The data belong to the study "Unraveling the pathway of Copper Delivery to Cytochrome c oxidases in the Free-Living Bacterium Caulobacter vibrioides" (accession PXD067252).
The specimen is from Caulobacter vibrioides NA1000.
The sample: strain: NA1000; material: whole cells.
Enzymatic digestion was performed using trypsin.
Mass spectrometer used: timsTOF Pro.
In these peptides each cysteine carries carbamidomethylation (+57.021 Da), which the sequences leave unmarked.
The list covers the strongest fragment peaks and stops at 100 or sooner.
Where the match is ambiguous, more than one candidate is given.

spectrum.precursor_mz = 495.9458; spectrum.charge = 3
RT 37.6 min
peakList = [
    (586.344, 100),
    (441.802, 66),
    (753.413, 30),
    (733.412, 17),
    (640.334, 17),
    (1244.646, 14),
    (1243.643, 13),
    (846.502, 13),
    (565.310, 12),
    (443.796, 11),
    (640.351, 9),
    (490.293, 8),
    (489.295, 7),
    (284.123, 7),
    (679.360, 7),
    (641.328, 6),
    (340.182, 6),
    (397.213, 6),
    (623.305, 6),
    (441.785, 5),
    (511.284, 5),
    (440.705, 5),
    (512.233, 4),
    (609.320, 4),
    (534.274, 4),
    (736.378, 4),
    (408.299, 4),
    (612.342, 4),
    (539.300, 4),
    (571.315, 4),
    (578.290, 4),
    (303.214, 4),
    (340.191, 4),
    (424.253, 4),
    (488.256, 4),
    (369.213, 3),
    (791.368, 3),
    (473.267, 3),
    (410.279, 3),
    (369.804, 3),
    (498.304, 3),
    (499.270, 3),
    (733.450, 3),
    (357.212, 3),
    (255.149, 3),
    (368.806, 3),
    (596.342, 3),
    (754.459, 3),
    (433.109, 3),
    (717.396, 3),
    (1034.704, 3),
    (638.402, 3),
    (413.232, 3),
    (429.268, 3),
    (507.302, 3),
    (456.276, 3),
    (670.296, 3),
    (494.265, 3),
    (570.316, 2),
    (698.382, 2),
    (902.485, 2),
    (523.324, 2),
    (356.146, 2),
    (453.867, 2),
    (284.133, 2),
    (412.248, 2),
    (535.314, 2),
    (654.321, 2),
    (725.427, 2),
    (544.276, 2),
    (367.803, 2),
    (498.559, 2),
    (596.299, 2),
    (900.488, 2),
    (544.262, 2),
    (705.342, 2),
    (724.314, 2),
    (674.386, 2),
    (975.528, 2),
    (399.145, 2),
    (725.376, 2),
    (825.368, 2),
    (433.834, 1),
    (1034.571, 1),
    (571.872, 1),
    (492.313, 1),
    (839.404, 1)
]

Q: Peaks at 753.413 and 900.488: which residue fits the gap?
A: A gap of 147.075 fits phenylalanine (F), residue mass 147.068.

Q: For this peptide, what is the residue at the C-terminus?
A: It is arginine (R).

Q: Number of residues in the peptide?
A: The peptide has 12 residues.

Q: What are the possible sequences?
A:
1) KIDPGELFPWKR (prob. 0.99)

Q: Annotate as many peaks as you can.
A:
* 284.123 = PGE internal
* 303.214 = y2
* 340.182 = b3-NH3
* 357.212 = b3
* 489.295 = y3
* 494.265 = b5-NH3
* 499.270 = b9^2
* 511.284 = b5
* 544.276 = PGELF internal
* 565.310 = y9^2
* 586.344 = y4
* 623.305 = b6-NH3
* 640.334 = b6
* 641.328 = PGELFP internal
* 679.360 = y11^2
* 733.412 = y5
* 736.378 = b7-NH3
* 753.413 = b7
* 846.502 = y6
* 900.488 = b8
* 975.528 = y7
* 1244.646 = y10

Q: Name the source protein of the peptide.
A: N-acetylmuramoyl-L-alanine amidase (CCNA_02650, A0A0H3CAA9), residues 141 to 152.

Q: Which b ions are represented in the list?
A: b3, b5, b6, b7, b8 and b9.